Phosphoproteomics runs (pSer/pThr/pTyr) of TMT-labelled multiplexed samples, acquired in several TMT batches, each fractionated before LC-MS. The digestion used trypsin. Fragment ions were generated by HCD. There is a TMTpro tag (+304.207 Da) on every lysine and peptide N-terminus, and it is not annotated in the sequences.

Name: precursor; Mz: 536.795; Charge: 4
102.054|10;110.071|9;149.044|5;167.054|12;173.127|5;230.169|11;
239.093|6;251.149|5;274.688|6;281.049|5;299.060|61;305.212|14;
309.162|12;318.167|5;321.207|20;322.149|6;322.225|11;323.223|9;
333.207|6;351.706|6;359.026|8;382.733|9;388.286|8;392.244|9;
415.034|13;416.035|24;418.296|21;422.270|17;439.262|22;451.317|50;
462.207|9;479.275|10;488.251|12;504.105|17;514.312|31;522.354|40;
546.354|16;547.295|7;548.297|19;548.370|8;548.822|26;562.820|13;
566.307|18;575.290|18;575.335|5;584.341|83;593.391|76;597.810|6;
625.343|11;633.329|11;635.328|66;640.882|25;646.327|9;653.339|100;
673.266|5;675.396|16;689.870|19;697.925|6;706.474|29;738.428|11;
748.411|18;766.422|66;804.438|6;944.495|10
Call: SSSSLLAS(+79.97)PSHIAAK, 98%
Modified residues: phosphorylation on S8 | Calculated monoisotopic mass: 2143.1535 Da | Share of listed intensity explained: 63% | Bond coverage: 13 of 14 | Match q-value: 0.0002 | Observed mass: 2143.151 Da
Fragment matches: {"b4": 653.339, "y9-H3PO4^2": 584.341, "y3": 593.391, "b4-H2O": 635.328, "b5": 766.422, "y1": 451.317, "y2": 522.354, "y7^2": 514.312, "y4": 706.474, "y8-H3PO4^2": 548.822, "y10-H3PO4^2": 640.882, "y10^2": 689.870, "b3-H2O": 548.297, "b5-H2O": 748.411, "b3": 566.307, "y5^2": 422.270, "whole tag": 305.212, "y9^2": 633.329, "a4": 625.343, "a5": 738.428, "b2": 479.275, "immonium H": 110.071, "b1": 392.244, "int(PSH)": 322.149, "y8^2": 597.810, "int(HI)": 251.149}